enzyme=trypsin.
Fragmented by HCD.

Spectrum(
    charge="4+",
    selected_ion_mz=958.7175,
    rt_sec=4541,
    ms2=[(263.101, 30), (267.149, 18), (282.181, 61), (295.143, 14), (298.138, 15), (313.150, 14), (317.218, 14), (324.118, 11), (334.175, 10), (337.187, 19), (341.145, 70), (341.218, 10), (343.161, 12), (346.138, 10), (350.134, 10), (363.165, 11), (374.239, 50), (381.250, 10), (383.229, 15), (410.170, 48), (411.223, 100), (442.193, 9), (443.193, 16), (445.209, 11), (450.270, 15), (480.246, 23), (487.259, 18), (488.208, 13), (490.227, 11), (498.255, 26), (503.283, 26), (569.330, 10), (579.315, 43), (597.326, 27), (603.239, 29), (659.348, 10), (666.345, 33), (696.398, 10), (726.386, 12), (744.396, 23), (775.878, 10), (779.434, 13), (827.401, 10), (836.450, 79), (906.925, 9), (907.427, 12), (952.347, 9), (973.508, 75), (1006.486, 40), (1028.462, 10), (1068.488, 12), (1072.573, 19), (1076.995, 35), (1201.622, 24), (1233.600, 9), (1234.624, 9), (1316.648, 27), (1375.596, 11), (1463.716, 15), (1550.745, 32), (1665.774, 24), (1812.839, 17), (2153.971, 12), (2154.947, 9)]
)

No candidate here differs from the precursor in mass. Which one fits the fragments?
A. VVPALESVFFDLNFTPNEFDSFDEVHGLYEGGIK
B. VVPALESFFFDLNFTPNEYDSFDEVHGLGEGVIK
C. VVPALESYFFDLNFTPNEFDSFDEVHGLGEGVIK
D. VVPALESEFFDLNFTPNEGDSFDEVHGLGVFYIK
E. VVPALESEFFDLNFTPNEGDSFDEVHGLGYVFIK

The answer is A.

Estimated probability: 99%
Fragment ions: 317.218 y3, 374.239 y4, 503.283 y5, 666.345 y6, 779.434 y7, 836.450 y8, 973.508 y9, 487.259 y9++, 1072.573 y10, 1201.622 y11, 1316.648 y12, 1463.716 y13, 1550.745 y14, 775.878 y14++, 1665.774 y15, 1812.839 y16, 906.925 y16++, 1028.462 y18++, 1076.995 y19++, 696.398 b7, 1068.488 y19-NH3++, 282.181 PAL internal, 313.150 TPN internal, 334.175 SVF internal, 341.145 PNE internal, 343.161 DLN internal, 350.134 FDS internal, 363.165 NFT internal, 381.250 VPAL internal, 410.170 FFD internal, 411.223 PALE internal, 442.193 TPNE internal, 490.227 FDLN internal, 498.255 PALES internal, 597.326 PALESV internal, 603.239 PNEFD internal, 907.427 y16++ isotope